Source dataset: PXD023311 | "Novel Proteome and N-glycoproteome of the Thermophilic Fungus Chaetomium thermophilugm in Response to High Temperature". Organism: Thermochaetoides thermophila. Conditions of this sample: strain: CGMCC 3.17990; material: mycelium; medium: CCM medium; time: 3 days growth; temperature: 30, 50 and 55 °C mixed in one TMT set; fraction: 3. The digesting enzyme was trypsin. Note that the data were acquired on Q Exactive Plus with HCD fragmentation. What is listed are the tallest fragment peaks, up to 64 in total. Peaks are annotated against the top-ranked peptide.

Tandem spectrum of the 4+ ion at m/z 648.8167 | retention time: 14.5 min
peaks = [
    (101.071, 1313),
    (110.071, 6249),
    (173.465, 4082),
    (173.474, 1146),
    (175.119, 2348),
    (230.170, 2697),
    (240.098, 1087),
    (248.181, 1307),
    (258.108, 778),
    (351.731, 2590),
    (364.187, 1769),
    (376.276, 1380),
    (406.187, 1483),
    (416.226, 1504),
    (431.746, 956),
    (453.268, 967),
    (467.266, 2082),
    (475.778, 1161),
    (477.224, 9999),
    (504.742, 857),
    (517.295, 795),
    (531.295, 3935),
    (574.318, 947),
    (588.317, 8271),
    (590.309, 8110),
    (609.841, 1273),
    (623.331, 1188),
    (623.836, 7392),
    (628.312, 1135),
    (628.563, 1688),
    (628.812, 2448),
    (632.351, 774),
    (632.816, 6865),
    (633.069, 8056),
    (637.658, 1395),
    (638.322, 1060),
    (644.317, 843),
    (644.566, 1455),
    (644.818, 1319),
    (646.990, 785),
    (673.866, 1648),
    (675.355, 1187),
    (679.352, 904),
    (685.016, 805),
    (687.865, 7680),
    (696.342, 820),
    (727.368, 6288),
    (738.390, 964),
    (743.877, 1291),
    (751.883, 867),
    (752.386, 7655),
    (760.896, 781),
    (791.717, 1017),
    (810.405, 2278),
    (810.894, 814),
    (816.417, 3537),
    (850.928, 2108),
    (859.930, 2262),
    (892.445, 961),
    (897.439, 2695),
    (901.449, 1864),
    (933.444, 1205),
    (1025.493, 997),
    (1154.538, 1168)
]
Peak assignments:
* 101.071 = imm. Q
* 110.071 = imm. H
* 175.119 = y(1)
* 230.170 = tag ion
* 240.098 = QE-H2O internal
* 258.108 = QE internal
* 351.731 = b(2)++
* 364.187 = y(6)++
* 406.187 = y(3)
* 431.746 = b(3)++
* 467.266 = b(4)++
* 477.224 = y(4)
* 531.295 = b(5)++
* 588.317 = b(6)++
* 590.309 = y(5)
* 623.836 = b(7)++
* 632.816 = precursor-CH4SO++++
* 633.069 = precursor-CH4SO++++ iso1
* 644.317 = precursor-H2O++++
* 644.566 = precursor-NH3++++
* 644.818 = precursor-NH3++++ iso1
* 679.352 = b(8)-NH3++
* 687.865 = b(8)++
* 727.368 = y(6)
* 743.877 = b(9)-NH3++
* 752.386 = b(9)++
* 810.405 = y(7)-CH4SO
* 816.417 = b(10)++
* 850.928 = b(11)-H2O++
* 859.930 = b(11)++
* 897.439 = y(8)-CH4SO
* 933.444 = b(12)++
* 1025.493 = y(9)-CH4SO
* 1154.538 = y(10)-CH4SO
Candidate: [TMT6plex]-K[TMT6plex]DC[Carbamidomethyl]AQNAQEQSM[Oxidation]HIAAC[Carbamidomethyl]R - 0.99
Modifications: a TMT 6/10/11-plex tag on the N-terminus, a TMT 6/10/11-plex tag on K1, carbamidomethylation on C3, oxidation on M12 and carbamidomethylation on C17; Molecular formula: C98[13C]8H176N32[15N]2O35S3; Calculated mass: 2591.2409 Da; Precursor error: -1.2 ppm; Matched intensity: 76%; Bond coverage: 15 of 17; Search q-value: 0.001; Protein: RNB domain-containing protein (CTHT_0027950, G0S7F4); Organism: Chaetomium thermophilum